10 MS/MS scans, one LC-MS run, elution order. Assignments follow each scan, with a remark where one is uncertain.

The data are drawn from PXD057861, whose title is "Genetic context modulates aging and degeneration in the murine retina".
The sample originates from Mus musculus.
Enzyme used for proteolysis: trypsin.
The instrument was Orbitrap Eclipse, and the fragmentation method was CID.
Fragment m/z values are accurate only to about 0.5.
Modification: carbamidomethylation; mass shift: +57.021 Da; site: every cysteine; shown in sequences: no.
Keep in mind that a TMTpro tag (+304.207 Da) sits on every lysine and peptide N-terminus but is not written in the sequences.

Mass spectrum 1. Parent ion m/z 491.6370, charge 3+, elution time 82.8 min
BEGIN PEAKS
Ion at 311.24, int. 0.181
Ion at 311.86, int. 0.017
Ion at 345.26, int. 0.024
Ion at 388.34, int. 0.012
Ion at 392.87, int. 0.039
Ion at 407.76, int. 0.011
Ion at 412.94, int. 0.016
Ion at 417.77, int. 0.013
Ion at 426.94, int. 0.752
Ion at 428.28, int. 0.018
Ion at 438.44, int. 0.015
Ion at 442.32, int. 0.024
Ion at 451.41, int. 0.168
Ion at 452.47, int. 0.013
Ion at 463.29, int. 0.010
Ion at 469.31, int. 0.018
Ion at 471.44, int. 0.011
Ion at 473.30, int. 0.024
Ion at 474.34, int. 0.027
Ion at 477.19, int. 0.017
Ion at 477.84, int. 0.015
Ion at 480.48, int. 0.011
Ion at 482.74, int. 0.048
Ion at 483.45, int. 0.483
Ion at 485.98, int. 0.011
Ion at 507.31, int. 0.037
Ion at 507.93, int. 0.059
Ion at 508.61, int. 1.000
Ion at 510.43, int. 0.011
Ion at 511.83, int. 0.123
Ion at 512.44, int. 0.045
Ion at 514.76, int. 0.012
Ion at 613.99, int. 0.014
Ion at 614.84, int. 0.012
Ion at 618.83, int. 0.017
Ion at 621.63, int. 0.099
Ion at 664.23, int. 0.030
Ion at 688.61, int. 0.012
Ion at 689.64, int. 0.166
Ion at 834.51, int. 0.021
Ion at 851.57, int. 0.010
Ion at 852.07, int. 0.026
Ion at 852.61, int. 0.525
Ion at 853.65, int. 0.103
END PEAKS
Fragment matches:
m/z 451.41: y1 +K
m/z 508.61: y2 +G
m/z 621.63: y3 +L
m/z 311.24: y3++
m/z 392.87: y4++ +Y
m/z 689.64: b4
m/z 345.26: b4++
m/z 852.61: b5 +Y
m/z 426.94: b5++
m/z 483.45: b6++ +L
m/z 511.83: b7++ +G
m/z 834.51: b5-H2O
m/z 474.34: b6-H2O++
m/z 452.47: y1 13C
m/z 853.65: b5 13C
Candidate sequences:
#1 IAEAYLGK - confident
Matched intensity: 87%
Bond coverage: 4 of 7
Termini: one end was not made by the enzyme

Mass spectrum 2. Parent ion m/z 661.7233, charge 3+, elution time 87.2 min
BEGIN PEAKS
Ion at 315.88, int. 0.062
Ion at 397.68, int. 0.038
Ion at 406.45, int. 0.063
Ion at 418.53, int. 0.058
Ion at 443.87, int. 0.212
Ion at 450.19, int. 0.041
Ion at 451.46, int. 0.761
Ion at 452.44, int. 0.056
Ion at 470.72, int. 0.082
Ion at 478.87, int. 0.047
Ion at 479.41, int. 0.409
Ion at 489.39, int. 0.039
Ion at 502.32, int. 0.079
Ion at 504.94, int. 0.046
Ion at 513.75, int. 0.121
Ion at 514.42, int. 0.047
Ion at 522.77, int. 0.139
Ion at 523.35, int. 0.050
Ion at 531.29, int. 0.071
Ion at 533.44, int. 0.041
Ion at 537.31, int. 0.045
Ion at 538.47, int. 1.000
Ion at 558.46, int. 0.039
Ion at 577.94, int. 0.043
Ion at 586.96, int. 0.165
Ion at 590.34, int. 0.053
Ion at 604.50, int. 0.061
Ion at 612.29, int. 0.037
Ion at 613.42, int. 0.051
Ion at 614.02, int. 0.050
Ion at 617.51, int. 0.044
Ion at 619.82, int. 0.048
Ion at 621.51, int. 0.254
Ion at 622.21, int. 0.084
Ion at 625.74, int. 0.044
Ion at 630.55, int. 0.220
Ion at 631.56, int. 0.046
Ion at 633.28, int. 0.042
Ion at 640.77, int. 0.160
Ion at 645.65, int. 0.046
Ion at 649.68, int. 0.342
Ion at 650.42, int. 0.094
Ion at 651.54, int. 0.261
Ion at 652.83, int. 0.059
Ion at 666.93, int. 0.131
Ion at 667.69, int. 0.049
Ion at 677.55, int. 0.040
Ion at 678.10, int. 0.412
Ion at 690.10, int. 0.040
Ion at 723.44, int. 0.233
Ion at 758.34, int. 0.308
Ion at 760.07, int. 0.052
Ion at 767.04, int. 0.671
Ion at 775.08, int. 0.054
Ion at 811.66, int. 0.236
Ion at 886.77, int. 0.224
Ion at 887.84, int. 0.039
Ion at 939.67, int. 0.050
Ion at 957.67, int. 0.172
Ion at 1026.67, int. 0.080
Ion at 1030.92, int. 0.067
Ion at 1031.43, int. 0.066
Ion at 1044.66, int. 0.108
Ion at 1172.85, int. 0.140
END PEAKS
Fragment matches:
m/z 451.46: y1 +K
m/z 538.47: y2 +S
m/z 651.54: y3 +L
m/z 811.66: y4 +C
m/z 406.45: y4++
m/z 1026.67: y6 +SQ
m/z 613.42: y8++ +QA
m/z 677.55: y9++ +Q
m/z 418.53: b1 +L
m/z 630.55: b3 +LV
m/z 886.77: b5 +QQ
m/z 443.87: b5++
m/z 957.67: b6 +A
m/z 479.41: b6++
m/z 1044.66: b7 +S
m/z 522.77: b7++
m/z 1172.85: b8 +Q
m/z 586.96: b8++
m/z 666.93: b9++ +C
m/z 723.44: b10++ +L
m/z 767.04: b11++ +S
m/z 577.94: b8-H2O++
m/z 758.34: b11-H2O++
m/z 513.75: y6++ or b7-H2O++
m/z 452.44: y1 13C
m/z 631.56: b3 13C
m/z 887.84: b5 13C
Candidate sequences:
#1 LLVQQASQCLSK - confident
Matched intensity: 67%
Bond coverage: 10 of 11
Termini: one end was not made by the enzyme

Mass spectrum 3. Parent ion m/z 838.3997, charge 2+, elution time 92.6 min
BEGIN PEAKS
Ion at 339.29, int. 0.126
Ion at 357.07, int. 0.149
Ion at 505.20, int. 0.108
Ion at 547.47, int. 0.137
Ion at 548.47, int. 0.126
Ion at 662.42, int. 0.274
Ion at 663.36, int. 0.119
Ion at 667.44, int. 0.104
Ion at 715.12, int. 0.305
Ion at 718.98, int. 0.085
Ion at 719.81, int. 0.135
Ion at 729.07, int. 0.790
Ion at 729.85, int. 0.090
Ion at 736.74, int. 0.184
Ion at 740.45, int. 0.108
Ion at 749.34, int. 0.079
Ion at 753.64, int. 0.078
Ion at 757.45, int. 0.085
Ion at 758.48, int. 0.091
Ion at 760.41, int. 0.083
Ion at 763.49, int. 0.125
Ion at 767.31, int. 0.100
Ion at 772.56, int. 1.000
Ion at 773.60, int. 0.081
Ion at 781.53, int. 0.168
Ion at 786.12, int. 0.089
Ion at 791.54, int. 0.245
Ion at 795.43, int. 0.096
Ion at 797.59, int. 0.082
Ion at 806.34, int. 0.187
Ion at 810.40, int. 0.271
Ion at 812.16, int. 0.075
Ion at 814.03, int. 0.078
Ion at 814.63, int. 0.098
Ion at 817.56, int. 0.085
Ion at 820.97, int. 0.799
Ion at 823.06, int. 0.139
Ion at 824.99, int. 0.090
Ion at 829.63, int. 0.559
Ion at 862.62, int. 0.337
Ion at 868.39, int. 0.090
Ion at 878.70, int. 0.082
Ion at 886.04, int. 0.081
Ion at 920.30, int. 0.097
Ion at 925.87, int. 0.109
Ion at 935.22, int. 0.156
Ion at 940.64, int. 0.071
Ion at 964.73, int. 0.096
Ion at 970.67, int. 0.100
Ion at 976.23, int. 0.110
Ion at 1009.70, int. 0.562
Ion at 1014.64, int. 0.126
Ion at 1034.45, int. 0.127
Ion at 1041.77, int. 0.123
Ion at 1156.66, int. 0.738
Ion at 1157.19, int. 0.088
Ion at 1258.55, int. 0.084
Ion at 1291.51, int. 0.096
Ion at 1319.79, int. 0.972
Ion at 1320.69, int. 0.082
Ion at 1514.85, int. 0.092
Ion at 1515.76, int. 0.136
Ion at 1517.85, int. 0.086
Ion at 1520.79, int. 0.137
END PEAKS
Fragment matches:
m/z 357.07: y3 +HSN
m/z 667.44: y5 +FY
m/z 814.63: y6 +F
m/z 1014.64: y8 +EA
m/z 1258.55: y10 +ED
m/z 547.47: b2 +LE
m/z 662.42: b3 +D
m/z 791.54: b4 +E
m/z 862.62: b5 +A
m/z 1009.70: b6 +F
m/z 1156.66: b7 +F
m/z 1319.79: b8 +Y
m/z 729.07: b9++ +H
m/z 772.56: b10++ +S
m/z 339.29: y3-H2O
m/z 868.39: y7-NH3
m/z 763.49: a4
m/z 829.63: parent-H2O++
m/z 663.36: b3 13C
m/z 1320.69: b8 13C
Candidate sequences:
#1 LEDEAFFYHSN - confident
Matched intensity: 54%
Bond coverage: 10 of 10
Termini: one end was not made by the enzyme

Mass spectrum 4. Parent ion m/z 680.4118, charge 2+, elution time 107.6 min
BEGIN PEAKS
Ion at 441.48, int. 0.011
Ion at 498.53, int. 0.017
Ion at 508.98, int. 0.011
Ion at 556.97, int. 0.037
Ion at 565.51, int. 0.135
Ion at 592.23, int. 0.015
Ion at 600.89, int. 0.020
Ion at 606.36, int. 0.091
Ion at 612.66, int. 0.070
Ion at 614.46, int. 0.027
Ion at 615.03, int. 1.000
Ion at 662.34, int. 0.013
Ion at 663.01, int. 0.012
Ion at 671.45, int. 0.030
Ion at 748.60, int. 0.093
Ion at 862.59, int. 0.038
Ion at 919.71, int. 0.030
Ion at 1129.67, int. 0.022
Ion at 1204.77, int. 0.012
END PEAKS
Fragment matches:
m/z 441.48: y4
m/z 612.66: y6 +NG
m/z 748.60: b5
m/z 862.59: b6 +N
m/z 919.71: b7 +G
m/z 1129.67: b9 +PL
m/z 671.45: parent-H2O++
Candidate sequences:
#1 TVSGVNGPLVI - probable
Matched intensity: 17%
Bond coverage: 4 of 10
Termini: one end was not made by the enzyme

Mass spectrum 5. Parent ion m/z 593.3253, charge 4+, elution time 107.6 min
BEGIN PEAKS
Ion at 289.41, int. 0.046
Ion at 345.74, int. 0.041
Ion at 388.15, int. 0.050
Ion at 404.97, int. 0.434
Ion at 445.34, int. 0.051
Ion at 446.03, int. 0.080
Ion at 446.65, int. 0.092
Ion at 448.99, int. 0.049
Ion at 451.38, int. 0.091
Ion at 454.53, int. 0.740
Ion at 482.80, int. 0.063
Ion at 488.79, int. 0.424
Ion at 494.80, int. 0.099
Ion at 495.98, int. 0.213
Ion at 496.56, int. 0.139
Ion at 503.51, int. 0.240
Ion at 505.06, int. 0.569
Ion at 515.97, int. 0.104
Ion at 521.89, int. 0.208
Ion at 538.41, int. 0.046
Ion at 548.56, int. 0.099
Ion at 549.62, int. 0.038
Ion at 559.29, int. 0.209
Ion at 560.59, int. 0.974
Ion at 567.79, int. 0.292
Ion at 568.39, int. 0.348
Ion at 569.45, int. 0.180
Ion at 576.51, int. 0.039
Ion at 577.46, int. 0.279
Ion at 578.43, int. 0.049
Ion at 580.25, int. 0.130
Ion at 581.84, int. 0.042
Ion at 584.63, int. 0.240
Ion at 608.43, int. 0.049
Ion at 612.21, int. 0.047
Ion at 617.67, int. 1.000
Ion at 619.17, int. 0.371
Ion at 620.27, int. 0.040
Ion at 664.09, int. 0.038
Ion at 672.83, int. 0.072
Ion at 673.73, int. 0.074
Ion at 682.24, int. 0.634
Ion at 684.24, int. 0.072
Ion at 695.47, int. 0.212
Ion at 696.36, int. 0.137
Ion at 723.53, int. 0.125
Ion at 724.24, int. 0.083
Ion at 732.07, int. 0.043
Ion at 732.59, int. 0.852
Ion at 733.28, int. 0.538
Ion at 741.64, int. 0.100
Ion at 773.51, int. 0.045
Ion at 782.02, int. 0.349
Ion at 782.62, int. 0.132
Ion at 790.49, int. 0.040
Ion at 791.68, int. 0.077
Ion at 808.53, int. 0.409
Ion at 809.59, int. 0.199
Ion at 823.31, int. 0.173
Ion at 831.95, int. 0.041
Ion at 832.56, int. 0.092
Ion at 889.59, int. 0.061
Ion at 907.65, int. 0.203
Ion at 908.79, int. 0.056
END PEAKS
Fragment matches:
m/z 451.38: y1 +K
m/z 577.46: y3 +GS[Dehydrated]
m/z 289.41: y3++
m/z 567.79: y9++
m/z 617.67: y10++ +V
m/z 682.24: y11++ +E
m/z 732.59: y12++ +T
m/z 782.02: y13++ +V
m/z 548.56: b3 +GAD
m/z 695.47: b4 +F
m/z 808.53: b5 +L
m/z 907.65: b6 +V
m/z 619.17: b9++ +TEV
m/z 790.49: b5-H2O
m/z 889.59: b6-H2O
m/z 503.51: y8++ or y2-NH3
m/z 549.62: b3 13C
m/z 578.43: y3 13C
m/z 809.59: b5 13C
m/z 908.79: b6 13C
Candidate sequences:
#1 GADFLVTEVENGGSLGS[Dehydrated]K - possible
#2 GADFLVTEVENGGS[Dehydrated]LGSK - unlikely
Too few site-determining ions to place the modification firmly.

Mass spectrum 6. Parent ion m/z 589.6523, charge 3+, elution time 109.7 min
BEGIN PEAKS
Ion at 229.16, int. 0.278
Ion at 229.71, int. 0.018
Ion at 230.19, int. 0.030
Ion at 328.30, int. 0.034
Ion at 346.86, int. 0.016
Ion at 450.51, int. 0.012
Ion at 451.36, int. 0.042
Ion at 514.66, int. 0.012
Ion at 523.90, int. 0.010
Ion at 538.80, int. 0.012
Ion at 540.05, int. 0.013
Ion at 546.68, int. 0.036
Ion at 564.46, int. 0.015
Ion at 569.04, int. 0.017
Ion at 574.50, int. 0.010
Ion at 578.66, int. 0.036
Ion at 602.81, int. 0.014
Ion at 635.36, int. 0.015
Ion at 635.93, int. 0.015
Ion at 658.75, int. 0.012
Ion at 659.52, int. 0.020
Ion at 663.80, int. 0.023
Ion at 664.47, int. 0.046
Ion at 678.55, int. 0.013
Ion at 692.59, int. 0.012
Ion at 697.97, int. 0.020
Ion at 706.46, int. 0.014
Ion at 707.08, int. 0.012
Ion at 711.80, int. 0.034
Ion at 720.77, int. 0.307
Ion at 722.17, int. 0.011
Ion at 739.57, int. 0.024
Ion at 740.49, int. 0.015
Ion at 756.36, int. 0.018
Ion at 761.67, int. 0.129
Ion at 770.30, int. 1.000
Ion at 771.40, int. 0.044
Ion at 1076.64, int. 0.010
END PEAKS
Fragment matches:
m/z 229.16: y2 +PI
m/z 328.30: y3 +V
m/z 739.57: b4
m/z 578.66: b7++ +CQQ
m/z 663.80: b9++ +NG
m/z 720.77: b10++ +I
m/z 770.30: b11++ +V
Candidate sequences:
#1 YASICQQNGIVPI - probable
Matched intensity: 71%
Bond coverage: 5 of 12
Termini: one end was not made by the enzyme

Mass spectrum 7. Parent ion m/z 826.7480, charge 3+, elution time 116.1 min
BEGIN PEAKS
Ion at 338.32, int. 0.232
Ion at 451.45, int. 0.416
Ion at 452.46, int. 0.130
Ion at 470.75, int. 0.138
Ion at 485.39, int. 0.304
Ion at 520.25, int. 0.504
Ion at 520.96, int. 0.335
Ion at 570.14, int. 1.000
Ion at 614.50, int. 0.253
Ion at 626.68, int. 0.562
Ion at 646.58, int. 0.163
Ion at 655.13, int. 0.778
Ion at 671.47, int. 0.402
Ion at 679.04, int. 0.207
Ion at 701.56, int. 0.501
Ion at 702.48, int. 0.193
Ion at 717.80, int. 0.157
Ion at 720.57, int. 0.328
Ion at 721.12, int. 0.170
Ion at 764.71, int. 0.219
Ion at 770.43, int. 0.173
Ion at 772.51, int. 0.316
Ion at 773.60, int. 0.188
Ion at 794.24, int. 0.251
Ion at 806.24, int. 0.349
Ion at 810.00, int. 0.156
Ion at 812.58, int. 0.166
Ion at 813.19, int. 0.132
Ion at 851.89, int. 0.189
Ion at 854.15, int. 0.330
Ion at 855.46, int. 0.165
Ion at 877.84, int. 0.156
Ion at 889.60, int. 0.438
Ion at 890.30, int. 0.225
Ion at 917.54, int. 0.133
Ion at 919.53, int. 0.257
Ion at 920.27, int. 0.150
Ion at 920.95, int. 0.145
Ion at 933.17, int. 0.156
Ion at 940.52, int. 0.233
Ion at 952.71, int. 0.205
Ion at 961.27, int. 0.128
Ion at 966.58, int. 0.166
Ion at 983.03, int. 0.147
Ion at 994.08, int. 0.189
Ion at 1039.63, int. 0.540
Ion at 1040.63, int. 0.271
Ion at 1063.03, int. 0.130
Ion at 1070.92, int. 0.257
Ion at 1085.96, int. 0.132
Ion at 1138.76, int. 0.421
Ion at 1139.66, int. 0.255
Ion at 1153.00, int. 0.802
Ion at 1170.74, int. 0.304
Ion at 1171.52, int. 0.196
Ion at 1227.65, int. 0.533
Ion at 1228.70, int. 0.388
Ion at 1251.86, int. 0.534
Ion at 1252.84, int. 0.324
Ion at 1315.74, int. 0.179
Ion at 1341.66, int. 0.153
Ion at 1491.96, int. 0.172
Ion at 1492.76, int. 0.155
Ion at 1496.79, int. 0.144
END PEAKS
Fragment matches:
m/z 338.32: y2 +YR
m/z 485.39: y3 +F
m/z 701.56: y5 +SE
m/z 772.51: y6 +A
m/z 1170.74: y10
m/z 1227.65: y11 +G
m/z 812.58: b5
m/z 940.52: b6 +Q
m/z 1138.76: b8 +VV
m/z 1251.86: b9 +I
m/z 655.13: b10++ +G
m/z 854.15: b14++
m/z 889.60: b15++ +A
m/z 1153.00: b19++
m/z 614.50: y4 or y11++
m/z 720.57: y13++ or b11++
m/z 933.17: b16++ or y17-H2O++
m/z 1039.63: y9 or b7
m/z 702.48: y5 13C
m/z 773.60: y6 13C
m/z 1139.66: b8 13C
m/z 1228.70: y11 13C
m/z 1252.84: b9 13C
Candidate sequences:
#1 AGYTDQVVIGMD[Dehydrated]VAASEFYR - possible

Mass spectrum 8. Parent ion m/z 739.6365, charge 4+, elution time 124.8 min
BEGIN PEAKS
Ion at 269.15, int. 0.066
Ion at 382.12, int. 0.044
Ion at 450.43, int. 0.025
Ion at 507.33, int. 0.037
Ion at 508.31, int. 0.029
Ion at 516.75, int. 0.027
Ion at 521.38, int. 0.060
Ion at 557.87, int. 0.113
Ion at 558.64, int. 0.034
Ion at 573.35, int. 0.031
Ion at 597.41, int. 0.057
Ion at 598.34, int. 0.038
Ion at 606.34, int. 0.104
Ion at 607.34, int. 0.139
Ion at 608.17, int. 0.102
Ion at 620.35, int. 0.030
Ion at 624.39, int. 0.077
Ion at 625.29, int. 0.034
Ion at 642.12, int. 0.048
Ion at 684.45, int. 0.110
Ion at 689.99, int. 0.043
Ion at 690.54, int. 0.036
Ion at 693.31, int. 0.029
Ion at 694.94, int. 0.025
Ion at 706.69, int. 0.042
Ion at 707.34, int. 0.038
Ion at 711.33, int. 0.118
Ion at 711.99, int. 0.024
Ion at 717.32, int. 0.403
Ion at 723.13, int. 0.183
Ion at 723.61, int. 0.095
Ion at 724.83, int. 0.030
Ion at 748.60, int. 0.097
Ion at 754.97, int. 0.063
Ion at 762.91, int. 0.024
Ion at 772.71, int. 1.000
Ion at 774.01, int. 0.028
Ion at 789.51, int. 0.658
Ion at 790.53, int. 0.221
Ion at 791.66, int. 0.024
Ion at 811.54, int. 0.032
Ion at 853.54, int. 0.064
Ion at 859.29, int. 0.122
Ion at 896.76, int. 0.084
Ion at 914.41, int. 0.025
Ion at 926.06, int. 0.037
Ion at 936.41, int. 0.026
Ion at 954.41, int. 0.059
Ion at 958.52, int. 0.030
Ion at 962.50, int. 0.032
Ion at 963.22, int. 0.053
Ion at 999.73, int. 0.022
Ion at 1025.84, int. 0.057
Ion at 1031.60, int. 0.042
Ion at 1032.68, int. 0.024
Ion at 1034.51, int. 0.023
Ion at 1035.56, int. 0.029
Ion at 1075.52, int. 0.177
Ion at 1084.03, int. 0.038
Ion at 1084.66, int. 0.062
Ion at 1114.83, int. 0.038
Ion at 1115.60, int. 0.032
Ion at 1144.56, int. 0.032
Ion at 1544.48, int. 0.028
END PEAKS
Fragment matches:
m/z 269.15: y2 +SY
m/z 789.51: y8
m/z 620.35: b3 +SLD
m/z 748.60: b5 +GA
m/z 958.52: b7 +PI
m/z 1114.83: b9 +GV
m/z 557.87: b9++
m/z 607.34: b10++ +V
m/z 772.71: b13++ +DQS
m/z 790.53: y8 13C
Candidate sequences:
#1 SLDGAPIGVVDQSPPGEGSVPGPGVISY - probable
Matched intensity: 43%
Bond coverage: 8 of 27
Termini: one end was not made by the enzyme

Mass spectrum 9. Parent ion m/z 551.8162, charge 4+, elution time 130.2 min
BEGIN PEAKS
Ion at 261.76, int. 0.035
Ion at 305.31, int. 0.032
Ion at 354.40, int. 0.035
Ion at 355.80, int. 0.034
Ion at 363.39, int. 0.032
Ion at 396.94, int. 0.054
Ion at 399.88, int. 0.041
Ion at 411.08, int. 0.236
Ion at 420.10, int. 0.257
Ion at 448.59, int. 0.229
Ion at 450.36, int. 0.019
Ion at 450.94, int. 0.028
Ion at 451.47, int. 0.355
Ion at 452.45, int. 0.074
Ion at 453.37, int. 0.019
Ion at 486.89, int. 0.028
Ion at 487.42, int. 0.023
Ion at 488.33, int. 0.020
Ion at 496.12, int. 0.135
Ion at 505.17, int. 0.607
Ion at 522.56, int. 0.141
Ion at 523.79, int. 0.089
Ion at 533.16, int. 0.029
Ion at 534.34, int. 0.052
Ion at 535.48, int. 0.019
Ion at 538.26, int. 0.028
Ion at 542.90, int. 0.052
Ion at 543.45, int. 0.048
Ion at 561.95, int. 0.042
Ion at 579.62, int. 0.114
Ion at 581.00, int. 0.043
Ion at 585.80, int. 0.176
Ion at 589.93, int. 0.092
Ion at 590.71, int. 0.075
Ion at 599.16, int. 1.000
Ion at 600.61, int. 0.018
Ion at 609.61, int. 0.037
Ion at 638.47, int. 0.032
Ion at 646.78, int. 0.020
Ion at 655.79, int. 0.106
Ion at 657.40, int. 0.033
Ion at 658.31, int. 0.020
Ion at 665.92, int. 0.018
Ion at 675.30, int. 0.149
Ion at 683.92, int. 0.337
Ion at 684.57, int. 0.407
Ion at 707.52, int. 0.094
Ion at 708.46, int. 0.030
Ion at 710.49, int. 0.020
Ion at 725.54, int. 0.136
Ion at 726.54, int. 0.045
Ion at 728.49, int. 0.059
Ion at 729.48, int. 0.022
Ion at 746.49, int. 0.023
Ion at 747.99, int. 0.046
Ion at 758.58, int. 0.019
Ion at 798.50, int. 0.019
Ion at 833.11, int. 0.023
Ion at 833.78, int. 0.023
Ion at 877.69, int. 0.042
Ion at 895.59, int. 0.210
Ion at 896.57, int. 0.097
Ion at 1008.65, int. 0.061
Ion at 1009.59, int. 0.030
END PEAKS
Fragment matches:
m/z 451.47: y1 +K
m/z 522.56: y2 +A
m/z 609.61: y3 +S
m/z 305.31: y3++
m/z 710.49: y4 +T
m/z 599.16: y8++
m/z 655.79: y9++ +I
m/z 638.47: b3 +FAD
m/z 725.54: b4 +S
m/z 895.59: b6 +LG
m/z 448.59: b6++
m/z 1008.65: b7 +I
m/z 505.17: b7++
m/z 589.93: y8-H2O++
m/z 707.52: b4-H2O
m/z 496.12: b7-H2O++
m/z 708.46: b4-H2O 13C
m/z 726.54: b4 13C
m/z 896.57: b6 13C
m/z 1009.59: b7 13C
Candidate sequences:
#1 FADSLGIPFLETSAK - confident
Matched intensity: 54%
Bond coverage: 8 of 14
Termini: one end was not made by the enzyme

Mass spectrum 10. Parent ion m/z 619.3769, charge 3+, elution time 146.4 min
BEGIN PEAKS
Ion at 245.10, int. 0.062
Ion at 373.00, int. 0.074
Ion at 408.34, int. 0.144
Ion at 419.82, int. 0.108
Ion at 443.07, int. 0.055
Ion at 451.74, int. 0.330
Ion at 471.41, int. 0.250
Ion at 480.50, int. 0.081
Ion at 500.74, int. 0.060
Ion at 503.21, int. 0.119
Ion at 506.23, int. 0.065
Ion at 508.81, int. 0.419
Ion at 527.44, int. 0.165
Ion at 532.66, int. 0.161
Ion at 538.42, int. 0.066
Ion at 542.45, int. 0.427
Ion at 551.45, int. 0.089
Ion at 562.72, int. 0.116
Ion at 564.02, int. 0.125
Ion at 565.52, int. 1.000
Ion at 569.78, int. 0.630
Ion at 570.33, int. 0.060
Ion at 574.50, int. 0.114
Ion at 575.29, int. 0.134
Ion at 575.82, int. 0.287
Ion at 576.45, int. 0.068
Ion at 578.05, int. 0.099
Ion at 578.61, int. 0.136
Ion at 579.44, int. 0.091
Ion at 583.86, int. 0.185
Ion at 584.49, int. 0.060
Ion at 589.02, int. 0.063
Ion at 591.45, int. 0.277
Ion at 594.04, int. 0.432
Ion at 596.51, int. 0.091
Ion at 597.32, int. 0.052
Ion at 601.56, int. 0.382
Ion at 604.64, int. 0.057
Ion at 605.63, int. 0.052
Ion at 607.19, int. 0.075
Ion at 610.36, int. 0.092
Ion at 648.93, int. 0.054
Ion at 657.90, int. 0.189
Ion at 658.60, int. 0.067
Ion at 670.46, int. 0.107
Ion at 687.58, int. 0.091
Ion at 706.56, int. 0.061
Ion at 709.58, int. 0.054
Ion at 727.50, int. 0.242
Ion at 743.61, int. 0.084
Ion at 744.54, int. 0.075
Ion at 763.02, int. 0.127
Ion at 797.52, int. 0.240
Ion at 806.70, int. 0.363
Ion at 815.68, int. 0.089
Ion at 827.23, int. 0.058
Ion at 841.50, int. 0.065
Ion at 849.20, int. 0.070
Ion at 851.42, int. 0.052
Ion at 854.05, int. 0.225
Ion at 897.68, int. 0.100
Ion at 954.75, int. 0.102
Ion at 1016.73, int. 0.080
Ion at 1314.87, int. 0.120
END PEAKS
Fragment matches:
m/z 245.10: y2 +LL
m/z 542.45: y5 +PLS
m/z 670.46: y6 +Q
m/z 727.50: y7 +G
m/z 897.68: y9 +GI
m/z 954.75: y10 +G
m/z 574.50: b3 +VAV
m/z 687.58: b4 +L
m/z 815.68: b6 +GA
m/z 408.34: b6++
m/z 480.50: b8++ +SG
m/z 1016.73: b9 +G
m/z 508.81: b9++
m/z 565.52: b10++ +I
m/z 594.04: b11++ +G
m/z 1314.87: b12 +Q
m/z 657.90: b12++
m/z 706.56: b13++ +P
m/z 763.02: b14++ +L
m/z 806.70: b15++ +S
m/z 709.58: y7-H2O
m/z 471.41: b8-H2O++
m/z 648.93: b12-H2O++
m/z 854.05: b16-H2O++
m/z 797.52: b6-H2O or b15-H2O++
Candidate sequences:
#1 VAVLGASGGIGQPLSLL - probable
Matched intensity: 51%
Bond coverage: 12 of 16
Termini: one end was not made by the enzyme